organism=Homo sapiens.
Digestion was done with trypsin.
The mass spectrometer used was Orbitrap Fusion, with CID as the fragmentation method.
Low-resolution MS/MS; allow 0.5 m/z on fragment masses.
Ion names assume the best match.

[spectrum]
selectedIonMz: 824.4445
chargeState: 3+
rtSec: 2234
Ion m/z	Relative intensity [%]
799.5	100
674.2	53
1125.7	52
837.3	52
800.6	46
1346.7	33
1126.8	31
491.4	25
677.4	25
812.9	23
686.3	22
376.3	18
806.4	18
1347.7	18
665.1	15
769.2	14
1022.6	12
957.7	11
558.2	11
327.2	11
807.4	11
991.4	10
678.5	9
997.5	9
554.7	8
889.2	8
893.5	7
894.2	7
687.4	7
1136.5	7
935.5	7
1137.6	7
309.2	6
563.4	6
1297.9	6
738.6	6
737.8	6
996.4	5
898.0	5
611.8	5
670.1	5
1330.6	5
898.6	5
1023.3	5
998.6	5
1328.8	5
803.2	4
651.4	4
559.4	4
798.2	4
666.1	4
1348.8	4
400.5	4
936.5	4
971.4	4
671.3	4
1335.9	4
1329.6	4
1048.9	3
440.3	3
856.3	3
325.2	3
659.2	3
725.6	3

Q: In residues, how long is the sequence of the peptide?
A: 17 residues.

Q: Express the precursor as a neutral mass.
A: Applying (m/z − 1.00728) × 3 yields 2470.312 Da.

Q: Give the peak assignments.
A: 376.3 is y1, 491.4 is y2, 558.2 is b3, 559.4 is b3 isotope, 563.4 is b8(2+), 611.8 is b9(2+), 665.1 is y9-H2O(2+), 674.2 is y9(2+), 677.4 is y3, 678.5 is y3 isotope, 686.3 is b4, 687.4 is b4 isotope, 725.6 is b11(2+), 737.8 is y10(2+), 769.2 is b12(2+), 799.5 is b5, 800.6 is b5 isotope, 806.4 is y4, 807.4 is y4 isotope, 837.3 is y12(2+), 893.5 is y13(2+), 898.0 is b14(2+), 935.5 is y5, 936.5 is y5 isotope, 957.7 is y14(2+), 991.4 is b15(2+), 997.5 is b7, 998.6 is b7 isotope, 1022.6 is y6, 1125.7 is b8, 1126.8 is b8 isotope, 1136.5 is y7, 1335.9 is b10, 1346.7 is y9, 1347.7 is y9 isotope

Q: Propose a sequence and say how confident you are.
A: (+229.16)-NTIQLPTQPLNSEEWDK(+229.16) - confident, 99%

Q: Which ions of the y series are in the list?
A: y1, y2, y3, y4, y5, y6, y7, y9, y10, y12, y13 and y14.

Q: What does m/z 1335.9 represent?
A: m/z 1335.9 is due to b10, that is, the first 10 residues (NTIQLPTQPL), charge 1+.

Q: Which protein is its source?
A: Mitochondrial ribonuclease P catalytic subunit (PRORP, O15091), residues 110 to 126.

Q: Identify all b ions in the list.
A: b3, b4, b5, b7, b8, b9, b10, b11, b12, b14 and b15.